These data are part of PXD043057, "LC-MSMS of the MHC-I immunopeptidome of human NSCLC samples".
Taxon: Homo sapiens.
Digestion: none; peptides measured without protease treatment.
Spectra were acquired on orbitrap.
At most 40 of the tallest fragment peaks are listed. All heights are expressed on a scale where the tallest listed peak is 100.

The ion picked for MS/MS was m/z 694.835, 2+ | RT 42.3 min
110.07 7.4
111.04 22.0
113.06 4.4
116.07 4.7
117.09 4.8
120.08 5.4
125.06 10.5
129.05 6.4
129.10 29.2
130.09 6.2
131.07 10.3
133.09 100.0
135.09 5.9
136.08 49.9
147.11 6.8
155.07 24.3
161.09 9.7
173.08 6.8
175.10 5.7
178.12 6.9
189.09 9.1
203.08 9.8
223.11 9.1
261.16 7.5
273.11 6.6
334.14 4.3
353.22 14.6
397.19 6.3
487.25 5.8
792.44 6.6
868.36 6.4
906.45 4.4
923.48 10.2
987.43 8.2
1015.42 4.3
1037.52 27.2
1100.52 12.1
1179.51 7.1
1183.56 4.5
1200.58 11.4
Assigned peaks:
120.08	Imm-F
129.10	y1-H2O
130.09	y1-NH3
136.08	Imm-Y
147.11	y1
161.09	a2
189.09	b2
261.16	y2
334.14	b3-H2O
792.44	y6
868.36	b7
906.45	y7-NH3
923.48	y7
987.43	a8
1015.42	b8
1037.52	y8
1183.56	y9-NH3
1200.58	y9
Assignment: TSYNMDRFINK
Estimated confidence: 0.99
Modified residues: none
Elemental formula: C60H93N17O19S
Theoretical neutral mass: 1387.6554 Da
Matched intensity: 42%
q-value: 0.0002
Taxon: Homo sapiens
Neutral mass: 1387.655 Da